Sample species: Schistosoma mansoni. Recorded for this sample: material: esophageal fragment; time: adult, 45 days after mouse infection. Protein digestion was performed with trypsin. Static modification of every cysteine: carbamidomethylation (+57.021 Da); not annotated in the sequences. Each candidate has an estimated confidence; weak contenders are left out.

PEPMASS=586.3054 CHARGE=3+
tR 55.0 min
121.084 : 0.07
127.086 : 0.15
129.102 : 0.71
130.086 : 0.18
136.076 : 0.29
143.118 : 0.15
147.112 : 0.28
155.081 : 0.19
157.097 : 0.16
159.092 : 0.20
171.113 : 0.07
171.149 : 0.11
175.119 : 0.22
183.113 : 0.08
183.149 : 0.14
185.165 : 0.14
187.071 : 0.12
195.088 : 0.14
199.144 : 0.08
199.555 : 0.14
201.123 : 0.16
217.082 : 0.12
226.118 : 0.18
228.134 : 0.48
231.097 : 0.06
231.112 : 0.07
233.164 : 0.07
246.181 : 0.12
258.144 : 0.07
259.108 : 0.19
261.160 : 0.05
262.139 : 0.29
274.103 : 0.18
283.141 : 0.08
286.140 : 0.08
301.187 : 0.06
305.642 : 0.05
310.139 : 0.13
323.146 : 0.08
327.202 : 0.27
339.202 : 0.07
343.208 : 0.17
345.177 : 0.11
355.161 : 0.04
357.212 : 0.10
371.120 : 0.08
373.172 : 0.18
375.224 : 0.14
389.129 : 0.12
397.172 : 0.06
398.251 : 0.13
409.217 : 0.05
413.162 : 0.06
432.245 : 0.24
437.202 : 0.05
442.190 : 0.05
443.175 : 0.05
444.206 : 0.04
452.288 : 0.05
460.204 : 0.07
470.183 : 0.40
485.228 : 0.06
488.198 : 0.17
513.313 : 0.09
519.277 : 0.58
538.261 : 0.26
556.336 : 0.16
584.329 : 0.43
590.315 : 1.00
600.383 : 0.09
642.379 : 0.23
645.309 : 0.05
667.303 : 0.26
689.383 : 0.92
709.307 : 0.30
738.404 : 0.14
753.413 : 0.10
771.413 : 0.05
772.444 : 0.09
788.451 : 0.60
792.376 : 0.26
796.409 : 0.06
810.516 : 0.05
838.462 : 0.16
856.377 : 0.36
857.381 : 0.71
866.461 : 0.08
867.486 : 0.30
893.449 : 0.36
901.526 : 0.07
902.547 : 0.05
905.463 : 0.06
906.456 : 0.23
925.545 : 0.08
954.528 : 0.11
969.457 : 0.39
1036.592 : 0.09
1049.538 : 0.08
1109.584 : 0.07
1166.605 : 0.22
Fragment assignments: 147.112 is y1+, 262.139 is y2+, 375.224 is y3+, 432.245 is y4+, 519.277 is y5+, 590.315 is y6+, 689.383 is y7+, 788.451 is y8+, 901.526 is y9+, 195.088 is b2+, 323.146 is b3+, 470.183 is b4+, 709.307 is b7+, 355.161 is b7++, 856.377 is b8+, 969.457 is b9+, 485.228 is b9++, 129.102 is y1-H2O+, 130.086 is y1-NH3+, 357.212 is y3-H2O+, 645.309 is b7-CH4SO+, 792.376 is b8-CH4SO+, 905.463 is b9-CH4SO+, 442.190 is a4+, 258.144 is VAS internal, 286.140 is GLD internal, 373.172 is SGLD internal, 413.162 is HQM[Oxidation] internal
Top hit: GHQM[Oxidation]PAAFLVVASGLDK - near certain
PTMs: oxidation on M4; Precursor error: -1.9 ppm; Intensity explained: 43%; Backbone bonds with an ion: 13 of 16; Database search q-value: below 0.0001; Measured neutral mass: 1755.894 Da; Order not fixed by the main ion series: G1-H2, P5-A7